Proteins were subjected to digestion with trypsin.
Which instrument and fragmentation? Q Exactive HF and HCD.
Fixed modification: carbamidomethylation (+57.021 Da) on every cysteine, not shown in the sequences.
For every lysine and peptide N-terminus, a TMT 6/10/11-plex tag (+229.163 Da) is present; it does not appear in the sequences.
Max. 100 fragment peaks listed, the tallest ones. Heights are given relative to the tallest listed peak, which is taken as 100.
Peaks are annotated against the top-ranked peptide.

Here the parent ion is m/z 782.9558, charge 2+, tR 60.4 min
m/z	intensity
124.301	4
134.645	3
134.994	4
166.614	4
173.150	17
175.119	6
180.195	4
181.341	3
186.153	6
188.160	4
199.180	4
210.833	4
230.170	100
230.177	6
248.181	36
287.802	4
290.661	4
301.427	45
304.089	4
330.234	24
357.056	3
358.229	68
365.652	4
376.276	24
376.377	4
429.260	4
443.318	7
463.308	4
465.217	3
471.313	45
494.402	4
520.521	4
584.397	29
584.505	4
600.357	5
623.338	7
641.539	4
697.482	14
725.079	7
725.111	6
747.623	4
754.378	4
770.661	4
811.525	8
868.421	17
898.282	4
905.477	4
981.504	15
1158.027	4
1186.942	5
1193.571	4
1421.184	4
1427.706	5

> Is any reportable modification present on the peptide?
The answer is no.

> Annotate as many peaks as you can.
| m/z | ion |
|---|---|
| 230.170 | cleaved tag |
| 330.234 | a(1) |
| 358.229 | b(1) |
| 376.276 | y(1) |
| 443.318 | a(2) |
| 463.308 | y(2) |
| 471.313 | b(2) |
| 584.397 | b(3) |
| 623.338 | y(3) |
| 697.482 | b(4) |
| 754.378 | y(4) |
| 811.525 | b(5) |
| 868.421 | y(5) |
| 981.504 | y(6) |

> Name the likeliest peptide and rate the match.
#1 QIIINMCSK - very high, 99%

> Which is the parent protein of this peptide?
Progesterone immunomodulatory binding factor 1 (Pibf1, E9Q6K3), residues 690 to 698.

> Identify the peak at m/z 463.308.
That's y(2) at m/z 463.308, in other words the last 2 residues (SK), charge 1+.

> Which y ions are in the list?
y1, y2, y3, y4, y5 and y6.